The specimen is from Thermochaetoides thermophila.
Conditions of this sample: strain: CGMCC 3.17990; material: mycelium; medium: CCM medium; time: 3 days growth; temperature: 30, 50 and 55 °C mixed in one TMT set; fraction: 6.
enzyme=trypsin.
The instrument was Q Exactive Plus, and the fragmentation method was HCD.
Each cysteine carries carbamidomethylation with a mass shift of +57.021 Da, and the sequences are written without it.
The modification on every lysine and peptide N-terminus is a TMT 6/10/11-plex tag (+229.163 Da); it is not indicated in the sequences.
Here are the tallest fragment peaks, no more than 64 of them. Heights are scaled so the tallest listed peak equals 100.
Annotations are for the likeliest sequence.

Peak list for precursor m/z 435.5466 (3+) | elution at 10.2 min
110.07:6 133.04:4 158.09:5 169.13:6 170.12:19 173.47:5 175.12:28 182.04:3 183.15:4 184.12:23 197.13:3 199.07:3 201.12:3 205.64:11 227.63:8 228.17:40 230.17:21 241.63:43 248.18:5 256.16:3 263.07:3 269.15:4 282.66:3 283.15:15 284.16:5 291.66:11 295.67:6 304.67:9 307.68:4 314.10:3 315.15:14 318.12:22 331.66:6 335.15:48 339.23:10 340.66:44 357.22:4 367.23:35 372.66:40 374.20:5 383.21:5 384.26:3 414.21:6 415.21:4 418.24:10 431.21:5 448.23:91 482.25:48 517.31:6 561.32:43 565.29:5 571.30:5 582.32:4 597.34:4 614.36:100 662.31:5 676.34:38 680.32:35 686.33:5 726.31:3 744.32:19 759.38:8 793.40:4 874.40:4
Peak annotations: 110.07 (H immonium), 133.04 (C(cam) immonium), 158.09 (y1-NH3), 175.12 (y1), 184.12 (b1²⁺), 230.17 (tag ion), 241.63 (b2²⁺), 263.07 (DM(+15.99) internal), 315.15 (b3²⁺), 318.12 (y2-NH3), 335.15 (y2), 339.23 (a1), 367.23 (b1), 372.66 (b4²⁺), 414.21 (p-CH4SO³⁺), 431.21 (y3-NH3), 448.23 (y3), 482.25 (b2), 561.32 (y4), 565.29 (b3-CH4SO), 676.34 (y5), 680.32 (b4-CH4SO), 726.31 (b4-H2O), 744.32 (b4), 759.38 (y6-CH4SO), 793.40 (b5-CH4SO), 874.40 (y7-CH4SO)
Candidate sequences:
1. HDM(+15.99)DLICR	99%
Modified residues: oxidation on M3
Elemental formula: C50[13C]4H90N15[15N]O17S2
Error: -2.8 ppm
Cleavages seen: 7 of 7
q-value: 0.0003